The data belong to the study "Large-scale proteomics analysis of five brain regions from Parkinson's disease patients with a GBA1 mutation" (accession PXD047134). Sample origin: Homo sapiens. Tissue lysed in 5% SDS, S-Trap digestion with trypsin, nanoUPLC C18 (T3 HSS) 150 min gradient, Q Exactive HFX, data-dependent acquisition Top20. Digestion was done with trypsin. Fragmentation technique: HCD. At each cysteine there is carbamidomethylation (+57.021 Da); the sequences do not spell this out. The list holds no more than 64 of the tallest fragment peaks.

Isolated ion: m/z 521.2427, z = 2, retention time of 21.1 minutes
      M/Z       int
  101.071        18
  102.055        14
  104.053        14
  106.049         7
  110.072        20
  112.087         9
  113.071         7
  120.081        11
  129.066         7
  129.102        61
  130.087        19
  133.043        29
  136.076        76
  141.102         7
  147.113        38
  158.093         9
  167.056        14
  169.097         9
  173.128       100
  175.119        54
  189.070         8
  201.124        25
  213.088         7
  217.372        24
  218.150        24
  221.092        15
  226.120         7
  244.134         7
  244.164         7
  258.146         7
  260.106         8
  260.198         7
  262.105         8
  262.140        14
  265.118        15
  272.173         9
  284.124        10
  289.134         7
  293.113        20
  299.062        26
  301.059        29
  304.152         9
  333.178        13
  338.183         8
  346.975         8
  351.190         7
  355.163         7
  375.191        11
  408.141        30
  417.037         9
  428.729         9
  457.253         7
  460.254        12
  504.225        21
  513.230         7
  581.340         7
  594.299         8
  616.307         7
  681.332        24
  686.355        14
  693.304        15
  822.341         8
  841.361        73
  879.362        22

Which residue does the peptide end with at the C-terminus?
Arginine [R].

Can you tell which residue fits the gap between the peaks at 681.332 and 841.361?
The spacing of 160.029 matches cysteine (C) with carbamidomethylation, whose residue mass is 160.031.

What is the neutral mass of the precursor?
From (m/z − 1.00728) × 2 we get 1040.471 Da.

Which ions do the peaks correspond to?
  173.128 a2
  136.076 immonium Y
  841.361 y6
  175.119 y1
  133.043 immonium C(cam)
  201.124 b2
  681.332 y5
  101.071 immonium Q
  112.087 immonium R-NH3
  158.093 y1-NH3
  594.299 y4
  338.183 y2

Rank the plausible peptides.
TVCSQQYR 0.99

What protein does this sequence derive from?
Inverted formin-2 (INF2, Q27J81), residues 170 to 177.